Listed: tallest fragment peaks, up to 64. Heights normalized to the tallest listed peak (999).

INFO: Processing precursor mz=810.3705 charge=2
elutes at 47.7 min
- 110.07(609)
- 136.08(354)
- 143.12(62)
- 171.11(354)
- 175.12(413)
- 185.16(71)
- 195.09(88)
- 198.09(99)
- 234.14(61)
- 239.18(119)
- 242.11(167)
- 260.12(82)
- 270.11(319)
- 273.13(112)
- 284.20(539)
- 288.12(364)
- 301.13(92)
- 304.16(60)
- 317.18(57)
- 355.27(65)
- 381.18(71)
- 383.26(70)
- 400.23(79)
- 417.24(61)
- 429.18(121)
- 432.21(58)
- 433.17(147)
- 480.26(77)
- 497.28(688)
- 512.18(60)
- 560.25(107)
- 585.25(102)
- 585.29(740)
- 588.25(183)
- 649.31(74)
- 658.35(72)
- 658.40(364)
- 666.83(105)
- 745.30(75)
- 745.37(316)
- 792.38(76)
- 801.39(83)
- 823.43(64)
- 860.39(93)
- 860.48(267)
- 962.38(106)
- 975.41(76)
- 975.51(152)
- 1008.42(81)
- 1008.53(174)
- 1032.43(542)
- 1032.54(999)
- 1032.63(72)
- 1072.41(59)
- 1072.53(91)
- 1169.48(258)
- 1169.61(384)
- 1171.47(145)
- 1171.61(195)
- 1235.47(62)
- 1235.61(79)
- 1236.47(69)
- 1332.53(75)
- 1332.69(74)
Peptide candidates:
* (+42.01)-TGSYHGDSDLQLER - 0.90
Mods: acetylation on the N-terminus
Molecular formula: C67H102N20O27
Monoisotopic mass: 1618.7223 Da
Neutral mass: 1618.726 Da
What each peak is:
| m/z | ion |
|---|---|
| 110.07 | immonium H |
| 136.08 | immonium Y |
| 175.12 | y1 |
| 260.12 | a3 |
| 270.11 | b3-H2O |
| 288.12 | b3 |
| 304.16 | y2 |
| 417.24 | y3 |
| 433.17 | b4-H2O |

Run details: The sample was prepared from Homo sapiens. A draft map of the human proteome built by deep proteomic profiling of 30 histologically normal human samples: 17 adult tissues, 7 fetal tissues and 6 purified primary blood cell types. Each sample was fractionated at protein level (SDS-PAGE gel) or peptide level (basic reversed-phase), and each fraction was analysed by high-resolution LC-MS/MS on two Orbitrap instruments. Conditions of this sample: clinical group: histologically normal; time: adult; material: frontal cortex; extract: basic reversed-phase peptide fractionation; method: basic reversed-phase fractionation, LTQ Orbitrap Elite; fraction: 14. Ion dissociation was performed by HCD.